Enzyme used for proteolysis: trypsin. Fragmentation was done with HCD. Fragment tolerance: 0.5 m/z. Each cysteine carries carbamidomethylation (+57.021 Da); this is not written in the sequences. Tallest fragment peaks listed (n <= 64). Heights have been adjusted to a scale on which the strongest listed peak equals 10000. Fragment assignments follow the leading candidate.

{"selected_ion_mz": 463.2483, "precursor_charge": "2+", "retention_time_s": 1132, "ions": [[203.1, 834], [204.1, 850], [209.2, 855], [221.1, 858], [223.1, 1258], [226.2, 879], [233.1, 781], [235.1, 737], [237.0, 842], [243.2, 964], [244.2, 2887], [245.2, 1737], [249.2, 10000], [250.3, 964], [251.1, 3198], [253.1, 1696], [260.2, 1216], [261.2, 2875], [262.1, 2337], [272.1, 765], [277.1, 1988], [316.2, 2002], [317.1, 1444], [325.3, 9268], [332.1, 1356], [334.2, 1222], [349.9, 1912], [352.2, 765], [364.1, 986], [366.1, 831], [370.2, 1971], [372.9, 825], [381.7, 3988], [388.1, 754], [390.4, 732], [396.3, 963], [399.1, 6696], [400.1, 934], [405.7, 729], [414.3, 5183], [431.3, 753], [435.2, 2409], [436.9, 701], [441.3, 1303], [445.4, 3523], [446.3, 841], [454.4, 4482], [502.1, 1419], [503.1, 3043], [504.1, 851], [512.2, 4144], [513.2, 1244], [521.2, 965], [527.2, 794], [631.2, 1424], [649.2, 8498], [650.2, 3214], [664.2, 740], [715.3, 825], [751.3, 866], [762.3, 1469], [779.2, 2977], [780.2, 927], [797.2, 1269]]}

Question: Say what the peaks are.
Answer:
262.1  y2
399.1  y3
512.2  y4
649.2  y5
325.3  y5 2+
762.3  y6
381.7  y6 2+
277.1  b2
414.3  b3
527.2  b4
664.2  b5
631.2  y5-H2O
249.2  a2
454.4  precursor-H2O 2+
400.1  y3 isotope
513.2  y4 isotope
650.2  y5 isotope

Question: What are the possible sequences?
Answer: YLHLHDK
Est. probability: 0.99
Close rivals: none

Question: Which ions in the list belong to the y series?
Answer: y2, y3, y4, y5 and y6.

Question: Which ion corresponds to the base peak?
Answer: The m/z 249.2 peak is a2, meaning the first 2 residues (YL), charge 1+, minus CO.

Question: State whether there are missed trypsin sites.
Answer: Missed sites: 0.

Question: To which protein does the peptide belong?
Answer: Uncharacterized methyltransferase YrrT (yrrT, O32029), residues 135 to 141.